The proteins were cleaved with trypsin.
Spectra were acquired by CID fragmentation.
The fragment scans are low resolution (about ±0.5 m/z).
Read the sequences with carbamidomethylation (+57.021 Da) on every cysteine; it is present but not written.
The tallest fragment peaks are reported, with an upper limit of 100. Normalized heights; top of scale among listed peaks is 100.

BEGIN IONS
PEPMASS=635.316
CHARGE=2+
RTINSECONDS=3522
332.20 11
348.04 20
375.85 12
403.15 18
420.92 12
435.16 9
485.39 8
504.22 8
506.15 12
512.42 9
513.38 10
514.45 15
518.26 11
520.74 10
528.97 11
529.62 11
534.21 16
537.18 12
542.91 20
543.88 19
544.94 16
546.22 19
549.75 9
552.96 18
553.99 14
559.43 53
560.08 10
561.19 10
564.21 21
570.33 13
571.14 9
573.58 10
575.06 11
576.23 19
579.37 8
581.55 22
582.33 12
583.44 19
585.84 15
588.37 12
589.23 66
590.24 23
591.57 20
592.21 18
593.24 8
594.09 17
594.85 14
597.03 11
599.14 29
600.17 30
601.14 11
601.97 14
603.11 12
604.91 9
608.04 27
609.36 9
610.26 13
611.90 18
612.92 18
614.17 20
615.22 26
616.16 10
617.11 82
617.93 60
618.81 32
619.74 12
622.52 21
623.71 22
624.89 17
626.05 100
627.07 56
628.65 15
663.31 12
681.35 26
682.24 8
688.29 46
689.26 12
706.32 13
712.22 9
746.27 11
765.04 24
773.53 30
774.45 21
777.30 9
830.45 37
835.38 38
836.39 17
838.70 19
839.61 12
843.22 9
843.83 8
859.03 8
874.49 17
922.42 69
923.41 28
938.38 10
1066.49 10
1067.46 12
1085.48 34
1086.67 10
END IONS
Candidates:
1) SPYSFVWAGAGK (prob. 99%)
Monoisotopic mass: 1268.6190 Da
Intensity explained: 30%
Bond coverage: 8 of 11
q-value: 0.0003
Measured neutral mass: 1268.617 Da
Order taken from the database: S1-P2, G9-A10, G11-K12
Annotation: 626.05 [precursor-H2O++] | 922.42 [y_9] | 589.23 [y_6] | 688.29 [y_7] | 835.38 [y_8] | 1085.48 [y_10] | 923.41 [y_9 iso1] | 681.35 [b_6] | 590.24 [y_6 iso1] | 564.21 [b_5-H2O] | 348.04 [b_3] | 403.15 [y_5] | 836.39 [y_8 iso1] | 689.26 [y_7 iso1] | 1067.46 [y_10-H2O] | 332.20 [y_4] | 1086.67 [y_10 iso1] | 1066.49 [b_10] | 938.38 [b_8] | 435.16 [b_4] | 682.24 [b_6 iso1]